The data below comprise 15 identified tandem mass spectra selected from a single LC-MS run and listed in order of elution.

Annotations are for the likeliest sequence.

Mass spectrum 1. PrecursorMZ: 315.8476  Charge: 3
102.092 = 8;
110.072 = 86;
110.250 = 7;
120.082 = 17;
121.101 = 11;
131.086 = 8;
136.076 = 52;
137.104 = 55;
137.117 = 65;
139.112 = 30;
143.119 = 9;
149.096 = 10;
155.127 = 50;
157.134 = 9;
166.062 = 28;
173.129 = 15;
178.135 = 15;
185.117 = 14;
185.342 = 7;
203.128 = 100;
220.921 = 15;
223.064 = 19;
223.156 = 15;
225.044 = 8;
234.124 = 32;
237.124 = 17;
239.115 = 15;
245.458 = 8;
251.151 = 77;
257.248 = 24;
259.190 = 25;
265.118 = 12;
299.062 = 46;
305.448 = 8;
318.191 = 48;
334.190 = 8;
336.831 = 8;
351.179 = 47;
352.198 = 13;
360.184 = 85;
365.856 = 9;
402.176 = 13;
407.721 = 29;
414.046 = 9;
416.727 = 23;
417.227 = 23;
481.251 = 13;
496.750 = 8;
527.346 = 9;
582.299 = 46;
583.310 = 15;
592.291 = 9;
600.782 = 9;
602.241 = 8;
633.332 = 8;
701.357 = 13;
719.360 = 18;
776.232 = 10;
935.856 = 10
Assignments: 110.072 immonium H | 136.076 immonium Y | 137.117 y1-H2O+ | 155.127 y1+ | 318.191 y2+ | 334.190 internal-LHT-H2O | 351.179 y5-H2O++ | 352.198 internal-LHT | 360.184 y5++ | 402.176 internal-HTY | 407.721 y6-H2O++ | 416.727 y6++ | 417.227 y6++ iso1 | 481.251 y3+ | 582.299 y4+ | 701.357 y5-H2O+ | 719.360 y5+
Possible peptides:
1. ILHTYYK(+8.01) | 0.99
Modified residues: a heavy SILAC label on K7
Explained intensity: 45%
Bonds covered: 6 of 6
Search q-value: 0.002

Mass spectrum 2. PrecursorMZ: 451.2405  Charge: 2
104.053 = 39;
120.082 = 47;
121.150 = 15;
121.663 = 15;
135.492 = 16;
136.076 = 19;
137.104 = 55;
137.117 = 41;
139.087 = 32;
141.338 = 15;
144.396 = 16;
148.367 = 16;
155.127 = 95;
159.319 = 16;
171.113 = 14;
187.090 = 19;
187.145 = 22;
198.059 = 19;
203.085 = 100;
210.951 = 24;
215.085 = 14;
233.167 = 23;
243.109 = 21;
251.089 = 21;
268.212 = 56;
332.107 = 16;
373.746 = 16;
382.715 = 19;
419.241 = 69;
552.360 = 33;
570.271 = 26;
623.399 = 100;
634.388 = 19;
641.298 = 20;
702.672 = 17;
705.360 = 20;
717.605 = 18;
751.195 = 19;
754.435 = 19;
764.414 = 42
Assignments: 104.053 immonium M | 137.117 y1-H2O+ | 155.127 y1+ | 215.085 b2-CH4SO+ | 243.109 internal-ANG | 251.089 a2+ | 268.212 y2+ | 332.107 b3-H2O+ | 419.241 p-CH4SO++ | 552.360 y5+ | 570.271 b6-CH4SO+ | 623.399 y6+ | 754.435 y7+
Possible peptides:
1. M(+15.99)MANGILK(+8.01) | 0.95
Modified residues: oxidation on M1 and a heavy SILAC label on K8
Explained intensity: 45%
Bonds covered: 5 of 7
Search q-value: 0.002

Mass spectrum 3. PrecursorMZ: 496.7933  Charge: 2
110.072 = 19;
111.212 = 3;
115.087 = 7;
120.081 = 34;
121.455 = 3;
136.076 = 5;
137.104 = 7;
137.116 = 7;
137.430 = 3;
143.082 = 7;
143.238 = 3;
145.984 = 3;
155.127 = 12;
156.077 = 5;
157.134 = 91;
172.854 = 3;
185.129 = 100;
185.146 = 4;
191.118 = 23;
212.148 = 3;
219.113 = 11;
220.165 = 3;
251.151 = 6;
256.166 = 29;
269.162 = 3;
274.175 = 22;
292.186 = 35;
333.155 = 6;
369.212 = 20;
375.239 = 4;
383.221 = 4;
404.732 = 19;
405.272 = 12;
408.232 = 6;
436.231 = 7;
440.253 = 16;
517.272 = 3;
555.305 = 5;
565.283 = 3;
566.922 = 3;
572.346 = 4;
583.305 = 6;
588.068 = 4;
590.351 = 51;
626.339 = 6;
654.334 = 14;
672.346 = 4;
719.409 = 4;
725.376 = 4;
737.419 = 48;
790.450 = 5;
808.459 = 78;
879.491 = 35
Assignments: 110.072 immonium H | 115.087 internal-AA-CO | 120.081 immonium F | 137.116 y1-H2O+ | 143.082 internal-AA | 155.127 y1+ | 157.134 a2+ | 185.129 b2+ | 191.118 internal-AF-CO | 219.113 internal-AF | 251.151 internal-LH | 256.166 b3+ | 274.175 y2-H2O+ | 292.186 y2+ | 333.155 internal-FGQ | 369.212 y6++ | 404.732 y7++ | 405.272 y3+ | 436.231 internal-GQLH | 440.253 y8++ | 590.351 y5+ | 737.419 y6+ | 808.459 y7+ | 879.491 y8+
Possible peptides:
1. LAAFGQLHK(+8.01) | 0.99
Modified residues: a heavy SILAC label on K9
Explained intensity: 85%
Bonds covered: 7 of 8
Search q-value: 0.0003

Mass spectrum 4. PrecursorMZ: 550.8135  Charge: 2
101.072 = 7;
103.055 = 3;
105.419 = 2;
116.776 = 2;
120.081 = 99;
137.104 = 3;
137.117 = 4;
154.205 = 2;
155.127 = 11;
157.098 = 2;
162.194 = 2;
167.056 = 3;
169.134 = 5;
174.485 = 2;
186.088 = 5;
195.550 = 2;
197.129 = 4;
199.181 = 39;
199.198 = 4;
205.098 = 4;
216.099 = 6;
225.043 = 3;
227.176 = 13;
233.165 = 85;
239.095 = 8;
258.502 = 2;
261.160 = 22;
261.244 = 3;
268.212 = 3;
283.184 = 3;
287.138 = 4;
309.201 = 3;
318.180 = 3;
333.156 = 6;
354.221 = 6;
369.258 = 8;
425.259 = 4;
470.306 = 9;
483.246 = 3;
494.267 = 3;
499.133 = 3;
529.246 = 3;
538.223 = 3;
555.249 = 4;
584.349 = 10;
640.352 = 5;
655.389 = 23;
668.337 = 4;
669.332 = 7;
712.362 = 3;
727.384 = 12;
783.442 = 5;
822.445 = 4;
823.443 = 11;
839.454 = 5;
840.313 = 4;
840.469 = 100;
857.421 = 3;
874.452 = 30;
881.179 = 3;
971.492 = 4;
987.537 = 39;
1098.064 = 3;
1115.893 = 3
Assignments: 101.072 immonium Q | 120.081 immonium F | 137.117 y1-H2O+ | 155.127 y1+ | 186.088 internal-GQ | 205.098 internal-FG | 216.099 internal-NT | 233.165 a2+ | 261.160 b2+ | 268.212 y2+ | 318.180 b3+ | 333.156 internal-FGQ | 369.258 y3+ | 470.306 y4+ | 494.267 y9++ | 584.349 y5+ | 655.389 y6+ | 783.442 y7+ | 822.445 y8-H2O+ | 823.443 y8-NH3+ | 840.469 y8+ | 987.537 y9+
Possible peptides:
1. IFGQANTTLK(+8.01) | 0.99
Modified residues: a heavy SILAC label on K10
Explained intensity: 67%
Bonds covered: 9 of 9
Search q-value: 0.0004

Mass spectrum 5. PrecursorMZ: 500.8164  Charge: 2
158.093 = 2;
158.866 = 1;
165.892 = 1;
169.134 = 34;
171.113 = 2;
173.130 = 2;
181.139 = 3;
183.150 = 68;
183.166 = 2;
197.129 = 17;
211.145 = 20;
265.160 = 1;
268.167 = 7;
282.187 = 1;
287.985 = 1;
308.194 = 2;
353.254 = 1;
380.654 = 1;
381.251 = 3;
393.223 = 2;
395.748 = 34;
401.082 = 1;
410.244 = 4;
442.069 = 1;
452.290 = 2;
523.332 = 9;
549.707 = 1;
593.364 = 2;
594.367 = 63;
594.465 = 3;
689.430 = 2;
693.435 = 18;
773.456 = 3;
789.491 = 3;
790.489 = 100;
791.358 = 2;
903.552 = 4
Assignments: 169.134 internal-PV-CO | 171.113 internal-VA | 181.139 y1+ | 183.150 a2+ | 197.129 internal-PV | 211.145 b2+ | 265.160 y2-NH3+ | 268.167 internal-PVA | 282.187 y2+ | 308.194 b3+ | 381.251 internal-LPVA | 393.223 y3-NH3+ | 395.748 y7++ | 410.244 y3+ | 452.290 y8++ | 523.332 y4+ | 594.367 y5+ | 693.435 y6+ | 773.456 y7-NH3+ | 790.489 y7+
Possible peptides:
1. PLPVALQTR(+6.02) | 0.99
Modified residues: a heavy SILAC label on R9
Explained intensity: 93%
Bonds covered: 8 of 8
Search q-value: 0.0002

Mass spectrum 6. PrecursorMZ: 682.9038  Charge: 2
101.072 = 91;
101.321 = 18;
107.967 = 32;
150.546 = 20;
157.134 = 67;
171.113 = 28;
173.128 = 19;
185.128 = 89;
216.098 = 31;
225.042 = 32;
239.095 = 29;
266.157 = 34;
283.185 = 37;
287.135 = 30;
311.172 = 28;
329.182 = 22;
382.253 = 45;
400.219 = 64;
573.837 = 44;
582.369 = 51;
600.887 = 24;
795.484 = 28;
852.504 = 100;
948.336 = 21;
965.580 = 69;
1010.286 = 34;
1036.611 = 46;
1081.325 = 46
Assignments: 101.072 immonium Q | 157.134 internal-AL-CO | 171.113 internal-LG | 173.128 a2+ | 185.128 internal-AL | 216.098 internal-SQ | 266.157 y2-NH3+ | 283.185 y2+ | 287.135 internal-SQA | 311.172 b3-H2O+ | 329.182 b3+ | 382.253 y3+ | 400.219 b4+ | 573.837 y11-H2O++ | 582.369 y5+ | 795.484 y7+ | 852.504 y8+ | 965.580 y9+
Possible peptides:
1. LSQALGNVTVVQK(+8.01) | 0.99
Modified residues: a heavy SILAC label on K13
Explained intensity: 74%
Bonds covered: 7 of 12
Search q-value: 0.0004

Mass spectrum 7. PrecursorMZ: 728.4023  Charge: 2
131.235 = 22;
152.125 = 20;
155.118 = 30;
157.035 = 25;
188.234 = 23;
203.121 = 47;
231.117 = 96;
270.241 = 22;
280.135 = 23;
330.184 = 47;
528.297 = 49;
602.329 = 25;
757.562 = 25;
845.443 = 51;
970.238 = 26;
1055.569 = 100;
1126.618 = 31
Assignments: 203.121 a2+ | 231.117 b2+ | 330.184 b3+ | 528.297 y11++ | 845.443 y9+ | 1055.569 y11+ | 1126.618 y12+
Possible peptides:
1. VMVAPISGSVTTGTK(+8.01) | 0.90
Modified residues: a heavy SILAC label on K15
Explained intensity: 63%
Bonds covered: 4 of 14
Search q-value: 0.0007

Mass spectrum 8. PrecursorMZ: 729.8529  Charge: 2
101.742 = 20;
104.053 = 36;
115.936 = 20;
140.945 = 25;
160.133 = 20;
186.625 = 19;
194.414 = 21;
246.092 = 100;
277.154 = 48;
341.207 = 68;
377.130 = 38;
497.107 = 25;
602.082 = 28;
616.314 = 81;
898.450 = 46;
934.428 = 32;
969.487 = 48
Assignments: 104.053 immonium M | 246.092 b2+ | 377.130 b3+ | 616.314 y6+ | 898.450 y9+ | 969.487 y10+
Possible peptides:
1. MNMLAGPQPYGGSK(+8.01) | 0.90
Modified residues: a heavy SILAC label on K14
Explained intensity: 52%
Bonds covered: 5 of 13
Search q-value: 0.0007

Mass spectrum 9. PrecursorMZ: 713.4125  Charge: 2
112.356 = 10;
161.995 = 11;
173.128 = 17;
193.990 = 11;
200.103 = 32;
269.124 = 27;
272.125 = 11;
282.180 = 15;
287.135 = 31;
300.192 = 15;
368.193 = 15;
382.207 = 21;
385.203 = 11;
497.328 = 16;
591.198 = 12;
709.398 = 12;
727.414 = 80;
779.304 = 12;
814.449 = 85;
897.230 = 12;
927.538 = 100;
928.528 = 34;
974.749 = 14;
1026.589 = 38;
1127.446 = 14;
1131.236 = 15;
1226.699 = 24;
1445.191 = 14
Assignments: 200.103 b2+ | 269.124 b3-H2O+ | 282.180 internal-SLV-H2O | 287.135 b3+ | 300.192 internal-SLV | 382.207 b4-H2O+ | 709.398 y7-H2O+ | 727.414 y7+ | 814.449 y8+ | 927.538 y9+ | 1026.589 y10+ | 1226.699 y12+
Possible peptides:
1. AQSLVISPPAPSPR(+6.02) | 0.90
Modified residues: a heavy SILAC label on R14
Explained intensity: 68%
Bonds covered: 6 of 13
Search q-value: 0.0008

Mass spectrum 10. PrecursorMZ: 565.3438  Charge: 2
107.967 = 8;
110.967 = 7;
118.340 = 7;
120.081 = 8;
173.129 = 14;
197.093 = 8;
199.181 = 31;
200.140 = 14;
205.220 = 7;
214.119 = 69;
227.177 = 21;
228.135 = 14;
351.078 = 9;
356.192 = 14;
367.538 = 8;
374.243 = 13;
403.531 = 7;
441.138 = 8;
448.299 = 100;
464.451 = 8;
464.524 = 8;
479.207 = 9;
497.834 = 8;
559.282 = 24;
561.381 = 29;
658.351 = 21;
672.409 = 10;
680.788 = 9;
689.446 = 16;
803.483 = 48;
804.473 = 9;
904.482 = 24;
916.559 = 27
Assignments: 197.093 b2-NH3+ | 200.140 internal-NL-CO | 214.119 b2+ | 228.135 internal-NL | 356.192 internal-LNQ | 448.299 y4+ | 561.381 y5+ | 672.409 y6-NH3+ | 689.446 y6+ | 803.483 y7+ | 916.559 y8+
Possible peptides:
1. VNLNQIPLGR(+6.02) | 0.99
Modified residues: a heavy SILAC label on R10
Explained intensity: 57%
Bonds covered: 5 of 9
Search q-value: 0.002

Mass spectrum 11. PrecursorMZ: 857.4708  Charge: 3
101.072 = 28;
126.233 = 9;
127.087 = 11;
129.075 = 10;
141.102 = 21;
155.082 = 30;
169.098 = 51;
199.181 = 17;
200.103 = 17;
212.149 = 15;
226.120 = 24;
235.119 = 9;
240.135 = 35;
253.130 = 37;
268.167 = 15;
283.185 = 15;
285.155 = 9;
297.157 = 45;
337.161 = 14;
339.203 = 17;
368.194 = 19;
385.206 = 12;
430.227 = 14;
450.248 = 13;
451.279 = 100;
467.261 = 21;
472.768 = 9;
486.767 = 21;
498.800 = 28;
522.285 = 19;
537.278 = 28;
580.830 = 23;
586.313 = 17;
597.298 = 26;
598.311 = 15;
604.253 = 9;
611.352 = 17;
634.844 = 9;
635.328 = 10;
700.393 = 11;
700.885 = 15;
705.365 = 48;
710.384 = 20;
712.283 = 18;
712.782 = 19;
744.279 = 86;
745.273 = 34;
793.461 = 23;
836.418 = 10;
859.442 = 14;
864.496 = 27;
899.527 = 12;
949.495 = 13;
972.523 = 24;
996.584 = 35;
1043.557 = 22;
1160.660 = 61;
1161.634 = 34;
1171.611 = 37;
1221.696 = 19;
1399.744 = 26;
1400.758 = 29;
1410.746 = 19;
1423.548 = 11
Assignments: 101.072 immonium Q | 200.103 b2+ | 212.149 y2+ | 226.120 internal-APG | 240.135 internal-PAA | 268.167 internal-PGL | 283.185 y3+ | 297.157 internal-AQP | 337.161 b3+ | 339.203 internal-APGL | 368.194 internal-AQPA | 430.227 b9++ | 450.248 b4+ | 451.279 y5+ | 467.261 internal-PGLAQ | 486.767 b10++ | 522.285 b11++ | 537.278 b5+ | 580.830 y13++ | 586.313 b12++ | 634.844 b13++ | 700.393 y16++ | 705.365 b7+ | 793.461 y9+ | 859.442 b9+ | 864.496 y10+ | 972.523 b10+ | 1043.557 b11+ | 1160.660 y13+ | 1171.611 b12+ | 1410.746 b15+
Possible peptides:
1. AQHLSPAPGLAQPAAPAQASAAIPAAGK(+8.01) | 0.99
Modified residues: a heavy SILAC label on K28
Explained intensity: 53%
Bonds covered: 16 of 27
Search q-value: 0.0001

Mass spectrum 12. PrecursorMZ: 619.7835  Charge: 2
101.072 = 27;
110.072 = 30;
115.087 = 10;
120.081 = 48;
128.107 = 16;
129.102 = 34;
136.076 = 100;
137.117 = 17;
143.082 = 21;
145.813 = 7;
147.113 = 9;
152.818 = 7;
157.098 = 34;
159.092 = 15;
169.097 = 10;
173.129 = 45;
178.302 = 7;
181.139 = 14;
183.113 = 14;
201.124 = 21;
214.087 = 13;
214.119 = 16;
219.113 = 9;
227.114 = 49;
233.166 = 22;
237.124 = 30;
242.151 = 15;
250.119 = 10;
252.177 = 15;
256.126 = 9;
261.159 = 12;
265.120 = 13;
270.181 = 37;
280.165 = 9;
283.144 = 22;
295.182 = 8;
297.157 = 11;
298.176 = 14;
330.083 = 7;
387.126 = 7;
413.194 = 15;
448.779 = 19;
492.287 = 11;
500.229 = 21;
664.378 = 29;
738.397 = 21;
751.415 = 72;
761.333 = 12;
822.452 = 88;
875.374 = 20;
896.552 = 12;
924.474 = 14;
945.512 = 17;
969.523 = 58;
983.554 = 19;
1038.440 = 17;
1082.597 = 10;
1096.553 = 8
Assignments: 110.072 immonium H | 120.081 immonium F | 136.076 immonium Y | 159.092 immonium W | 173.129 a2+ | 183.113 b2-H2O+ | 201.124 b2+ | 227.114 y2+ | 413.194 y3+ | 500.229 y4+ | 761.333 y6+ | 875.374 y7+ | 1038.440 y8+
Possible peptides:
1. VTYNNFSWHA | 0.99
Modified residues: none
Explained intensity: 32%
Bonds covered: 6 of 9
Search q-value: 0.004

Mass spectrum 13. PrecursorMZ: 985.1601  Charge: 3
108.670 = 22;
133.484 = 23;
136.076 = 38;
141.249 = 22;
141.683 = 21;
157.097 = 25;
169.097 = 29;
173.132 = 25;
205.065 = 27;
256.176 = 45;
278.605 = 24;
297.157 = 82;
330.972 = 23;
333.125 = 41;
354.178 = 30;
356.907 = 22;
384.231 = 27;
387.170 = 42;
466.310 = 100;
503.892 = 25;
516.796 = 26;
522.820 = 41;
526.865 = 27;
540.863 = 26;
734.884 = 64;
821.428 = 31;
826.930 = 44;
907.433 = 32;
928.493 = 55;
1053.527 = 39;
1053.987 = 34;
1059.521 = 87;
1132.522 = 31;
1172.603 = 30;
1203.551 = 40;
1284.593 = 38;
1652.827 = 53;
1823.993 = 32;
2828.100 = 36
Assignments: 136.076 immonium Y | 169.097 internal-PA | 205.065 b2+ | 256.176 y2+ | 297.157 internal-PAQ | 333.125 b3+ | 466.310 y4+ | 734.884 y13++ | 826.930 y15++ | 928.493 y8+ | 1059.521 y9+ | 1172.603 y10+ | 1284.593 b13-NH3+ | 1652.827 y15+
Possible peptides:
1. M(+15.99)GQLGLGNQTDAVPSPAQIMYNGQPITK(+8.01) | 0.90
Modified residues: oxidation on M1 and a heavy SILAC label on K28
Explained intensity: 50%
Bonds covered: 9 of 27
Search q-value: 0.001

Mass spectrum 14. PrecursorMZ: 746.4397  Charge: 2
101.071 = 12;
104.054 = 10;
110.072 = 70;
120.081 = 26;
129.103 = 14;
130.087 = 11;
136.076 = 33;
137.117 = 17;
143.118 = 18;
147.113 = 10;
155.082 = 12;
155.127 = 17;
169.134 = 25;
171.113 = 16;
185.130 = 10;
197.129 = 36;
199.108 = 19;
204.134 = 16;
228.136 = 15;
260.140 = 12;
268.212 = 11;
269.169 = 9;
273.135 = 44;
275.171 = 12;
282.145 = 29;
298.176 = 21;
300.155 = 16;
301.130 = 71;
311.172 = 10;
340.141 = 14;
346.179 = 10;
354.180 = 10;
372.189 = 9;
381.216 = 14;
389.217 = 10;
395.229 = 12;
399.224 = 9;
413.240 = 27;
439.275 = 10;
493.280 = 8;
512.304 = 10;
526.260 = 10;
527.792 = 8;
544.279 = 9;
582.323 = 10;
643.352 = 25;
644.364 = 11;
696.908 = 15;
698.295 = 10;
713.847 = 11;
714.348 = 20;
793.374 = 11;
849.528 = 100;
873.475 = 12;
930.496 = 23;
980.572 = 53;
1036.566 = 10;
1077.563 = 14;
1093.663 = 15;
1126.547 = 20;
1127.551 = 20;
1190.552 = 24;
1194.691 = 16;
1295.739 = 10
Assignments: 104.054 immonium M | 137.117 y1-H2O+ | 155.127 y1+ | 169.134 a2+ | 197.129 b2+ | 268.212 y2+ | 282.145 internal-PTT-H2O | 298.176 b3+ | 300.155 internal-PTT | 311.172 internal-PVN | 346.179 internal-TLM | 381.216 b4-H2O+ | 399.224 b4+ | 413.240 internal-PTTL | 512.304 b5+ | 544.279 internal-PTTLM | 582.323 internal-PVNTVA | 643.352 b6+ | 696.908 y13++ | 849.528 y8+ | 980.572 y9+ | 1036.566 b10-H2O+ | 1093.663 y10+ | 1194.691 y11+ | 1295.739 y12+
Possible peptides:
1. VPTTLMPVNTVALK(+8.01) | 0.99
Modified residues: a heavy SILAC label on K14
Explained intensity: 43%
Bonds covered: 8 of 13
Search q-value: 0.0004

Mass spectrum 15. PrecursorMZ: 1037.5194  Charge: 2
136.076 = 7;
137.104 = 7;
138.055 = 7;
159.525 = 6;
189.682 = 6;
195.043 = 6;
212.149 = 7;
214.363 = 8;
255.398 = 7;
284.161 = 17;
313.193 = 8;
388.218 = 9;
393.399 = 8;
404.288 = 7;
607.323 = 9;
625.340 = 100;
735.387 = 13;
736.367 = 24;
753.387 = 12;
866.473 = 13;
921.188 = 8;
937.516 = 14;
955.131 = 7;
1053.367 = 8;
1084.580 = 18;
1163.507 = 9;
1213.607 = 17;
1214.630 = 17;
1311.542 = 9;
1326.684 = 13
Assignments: 212.149 y2+ | 284.161 b3-H2O+ | 313.193 y3+ | 607.323 y11++ | 625.340 y6+ | 735.387 y7-H2O+ | 736.367 y7-NH3+ | 753.387 y7+ | 866.473 y8+ | 937.516 y9+ | 1084.580 y10+ | 1213.607 y11+ | 1326.684 y12+
Possible peptides:
1. VTTMDAELEFAIQPNTTGK(+8.01) | 0.90
Modified residues: a heavy SILAC label on K19
Explained intensity: 66%
Bonds covered: 9 of 18
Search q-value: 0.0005

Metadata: The sample comes from Homo sapiens. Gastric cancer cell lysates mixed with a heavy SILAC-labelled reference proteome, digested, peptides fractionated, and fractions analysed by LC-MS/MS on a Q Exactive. Sample conditions: strain: MKN-45; material: cells; health: stomach cancer; fraction: fraction 7. Protease used: trypsin. Peptides were fragmented with HCD and the spectra were recorded on Q Exactive.